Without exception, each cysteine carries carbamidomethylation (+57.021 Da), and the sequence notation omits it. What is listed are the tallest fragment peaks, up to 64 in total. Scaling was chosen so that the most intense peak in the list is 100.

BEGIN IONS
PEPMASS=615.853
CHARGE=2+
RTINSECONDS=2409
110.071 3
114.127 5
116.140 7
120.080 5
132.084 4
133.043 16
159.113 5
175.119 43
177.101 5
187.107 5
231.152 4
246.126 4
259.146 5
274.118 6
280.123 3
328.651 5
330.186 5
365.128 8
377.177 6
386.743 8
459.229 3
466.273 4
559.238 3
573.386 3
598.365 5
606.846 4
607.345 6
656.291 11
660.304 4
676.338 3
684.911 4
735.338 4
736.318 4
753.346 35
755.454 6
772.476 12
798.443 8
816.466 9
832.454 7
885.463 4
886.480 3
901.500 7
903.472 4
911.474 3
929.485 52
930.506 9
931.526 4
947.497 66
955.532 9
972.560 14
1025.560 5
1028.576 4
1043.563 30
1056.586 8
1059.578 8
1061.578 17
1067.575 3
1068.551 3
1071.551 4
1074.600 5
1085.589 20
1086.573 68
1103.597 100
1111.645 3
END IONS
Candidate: (me2)-VMAEGTAVLRR
Confidence: high
Next best: nothing close
Mods: dimethylation on the N-terminus | Calculated mass: 1229.6914 Da | Explained intensity: 43% | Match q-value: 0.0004 | Organism: Mus musculus | Neutral mass: 1229.691 Da | Order taken from the database: G5-R10
Peak identities: 1103.597 (y10), 1086.573 (y10-NH3), 175.119 (y1), 1085.589 (y10-H2O), 972.560 (y9), 772.476 (y7), 955.532 (y9-NH3), 386.743 (y7^2+), 1056.586 (b10), 607.345 (precursor-NH3^2+), 755.454 (y7-NH3), 330.186 (b3), 259.146 (b2), 231.152 (a2), 606.846 (precursor-H2O^2+), 459.229 (b4)

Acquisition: Taxon: Mus musculus. The study asks which neuronal proteins are proteolytically processed during glutamate-induced excitotoxicity, using N-terminomics (TAILS) on cultured mouse cortical neurons. Untreated neurons and neurons treated with 100 µM glutamate, with or without 20 µM calpeptin, for 30 or 240 min were differentially dimethyl-labelled and combined 1:1, in three biological replicates. These runs appear to be fractions of a calpeptin plus glutamate, 240 min, replicate 3 mix. Experimental condition: strain: C57BL/6; material: primary cortical neurons (embryonic, 7 days in vitro); medium: neurobasal medium with B27; extract: N-terminal peptide enrichment (TAILS); fraction: fraction 2. Proteins were subjected to digestion with trypsin. Which instrument and fragmentation? LTQ Orbitrap and HCD.